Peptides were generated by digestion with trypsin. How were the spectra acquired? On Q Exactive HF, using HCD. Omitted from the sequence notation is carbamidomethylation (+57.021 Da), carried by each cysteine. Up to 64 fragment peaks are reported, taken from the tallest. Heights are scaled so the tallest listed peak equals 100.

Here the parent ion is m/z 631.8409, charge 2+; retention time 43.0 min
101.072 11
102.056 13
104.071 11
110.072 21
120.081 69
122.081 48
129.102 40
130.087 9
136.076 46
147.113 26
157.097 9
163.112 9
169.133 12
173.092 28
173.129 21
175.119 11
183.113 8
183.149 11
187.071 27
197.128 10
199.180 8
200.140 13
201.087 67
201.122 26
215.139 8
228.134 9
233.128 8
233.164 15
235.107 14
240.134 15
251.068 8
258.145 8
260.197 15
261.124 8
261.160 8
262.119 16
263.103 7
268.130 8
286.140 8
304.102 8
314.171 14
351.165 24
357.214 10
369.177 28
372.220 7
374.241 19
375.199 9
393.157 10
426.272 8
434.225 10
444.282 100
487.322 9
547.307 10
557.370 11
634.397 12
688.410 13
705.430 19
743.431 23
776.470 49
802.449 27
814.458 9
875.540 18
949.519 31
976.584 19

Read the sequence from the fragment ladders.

Precursor (2+) at m/z 631.8409: neutral mass 1261.667 Da.

Reading the y ions from the C-terminus, with water plus a proton (19.018) as the start:
y1 147.113: +128.095 = K
y2 260.197: +113.084 = L/I
y4 444.282: +184.085 = a gap that could be P + S
y5 557.370: +113.088 = L/I
y6 688.410: +131.040 = M
y7 802.449: +114.039 = N
y8 949.519: +147.070 = F
Final y -> MH+: 313.16 = an open gap

For the b series, read from the N-terminus and start from a proton (1.007):
b2 201.087: +200.080 = a gap that could be A + E
b3 314.171: +113.084 = L/I

From these steps alone: <200.080>LFNML<184.085>LK. Each L may be isoleucine.

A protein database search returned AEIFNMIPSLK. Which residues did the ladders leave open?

The gap of 200.080 is AE, calculated 200.080.
The gap of 184.085 is PS, calculated 184.085.
The peptide's calculated mass is 1261.674 Da.

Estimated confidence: 90%
Ions assigned: 102.056 = E immonium; 120.081 = F immonium; 129.102 = y_1-H2O+; 130.087 = y_1-NH3+; 147.113 = y_1+; 173.092 = a_2+; 201.087 = b_2+; 260.197 = y_2+; 314.171 = b_3+; 393.157 = internal FNM; 426.272 = y_4-H2O+; 444.282 = y_4+; 557.370 = y_5+; 688.410 = y_6+; 802.449 = y_7+; 949.519 = y_8+